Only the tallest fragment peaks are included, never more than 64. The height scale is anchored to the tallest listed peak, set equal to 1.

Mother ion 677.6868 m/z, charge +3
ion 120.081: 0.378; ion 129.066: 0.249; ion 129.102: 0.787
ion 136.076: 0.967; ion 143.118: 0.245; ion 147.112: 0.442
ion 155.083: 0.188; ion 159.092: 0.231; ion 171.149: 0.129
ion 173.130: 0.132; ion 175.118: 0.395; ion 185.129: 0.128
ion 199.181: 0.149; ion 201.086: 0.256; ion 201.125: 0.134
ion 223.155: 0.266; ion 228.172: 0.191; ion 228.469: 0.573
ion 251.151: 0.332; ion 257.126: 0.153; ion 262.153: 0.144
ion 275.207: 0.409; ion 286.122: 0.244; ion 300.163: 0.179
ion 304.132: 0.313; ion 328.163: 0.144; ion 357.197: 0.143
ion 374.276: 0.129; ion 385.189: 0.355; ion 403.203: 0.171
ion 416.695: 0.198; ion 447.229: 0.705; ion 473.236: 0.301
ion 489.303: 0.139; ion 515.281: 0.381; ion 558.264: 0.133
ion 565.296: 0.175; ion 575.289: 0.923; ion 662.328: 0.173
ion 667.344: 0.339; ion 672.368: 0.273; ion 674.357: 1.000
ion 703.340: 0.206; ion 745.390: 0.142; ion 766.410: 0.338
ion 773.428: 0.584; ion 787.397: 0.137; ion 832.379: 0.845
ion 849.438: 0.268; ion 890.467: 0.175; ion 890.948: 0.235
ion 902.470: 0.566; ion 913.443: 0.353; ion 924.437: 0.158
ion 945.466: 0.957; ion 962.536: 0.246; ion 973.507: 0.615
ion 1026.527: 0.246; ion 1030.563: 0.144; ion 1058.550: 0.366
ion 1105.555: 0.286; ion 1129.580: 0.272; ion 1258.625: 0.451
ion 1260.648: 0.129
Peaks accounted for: 175.118 (y1+ +R); 262.153 (y2+ +S); 447.229 (y4+ +GQ); 575.289 (y5+ +Q); 674.357 (y6+ +V); 773.428 (y7+ +V); 902.470 (y8+ +E); 973.507 (y9+ +A); 703.340 (b6+); 832.379 (b7+ +E); 416.695 (b7++); 945.466 (b8+ +L); 473.236 (b8++); 1058.550 (b9+ +L); 1129.580 (b10+ +A); 565.296 (b10++); 1258.625 (b11+ +E); 558.264 (y5-NH3+); 185.129 (internal LA); 201.086 (internal AE)
Candidate sequences:
#1 TRTSQEELLAEVVQGQSR (0.99)
PTMs: none; Chemical formula: C83H143N27O32; Calculated monoisotopic mass: 2030.0392 Da; Bonds covered: 11 of 17; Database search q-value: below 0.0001; Species: Homo sapiens; Order not shown by the fragments: T1-E6, G15-Q16

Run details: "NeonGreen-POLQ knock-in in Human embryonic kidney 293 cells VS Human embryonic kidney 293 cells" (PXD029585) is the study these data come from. The analysed material came from Homo sapiens. Sample conditions: strain: HEK-293T; material: nuclear extract; extract: mNeonGreen-Trap immunoprecipitation. The enzyme used for digestion was trypsin. Run on Orbitrap Exploris 480, fragmented with HCD.